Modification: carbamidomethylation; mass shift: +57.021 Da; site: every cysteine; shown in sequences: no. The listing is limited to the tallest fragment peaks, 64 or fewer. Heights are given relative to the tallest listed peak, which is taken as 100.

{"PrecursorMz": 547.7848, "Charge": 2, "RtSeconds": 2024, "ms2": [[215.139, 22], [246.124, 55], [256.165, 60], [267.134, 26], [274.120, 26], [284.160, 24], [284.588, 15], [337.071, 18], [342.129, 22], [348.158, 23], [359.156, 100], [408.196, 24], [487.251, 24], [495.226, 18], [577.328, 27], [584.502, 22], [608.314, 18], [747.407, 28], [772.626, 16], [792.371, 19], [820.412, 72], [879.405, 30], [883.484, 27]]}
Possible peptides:
1. K(+72.02)M(+15.99)FLKPQD - probable
Modifications: lactylation on K1 and oxidation on M2
Formula: C49H79N11O15S
Precursor error: +6.6 ppm
Backbone bonds with an ion: 4 of 7
Fragment matches:
m/z 359.156: y3
m/z 487.251: y4
m/z 747.407: y6
m/z 348.158: b2
m/z 495.226: b3
m/z 608.314: b4
m/z 342.129: y3-NH3
m/z 284.160: b2-CH4SO
m/z 408.196: int. M(+15.99)FL

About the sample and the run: Derived from Homo sapiens. Experimental condition: strain: HepG2; material: cells; health: hepatoblastoma; genotype: SIRT1 knockout; extract: lysine lactylation peptide enrichment (pan anti-Kla). Cleaved with trypsin. Fragment spectra were generated by HCD and measured on Q Exactive HF.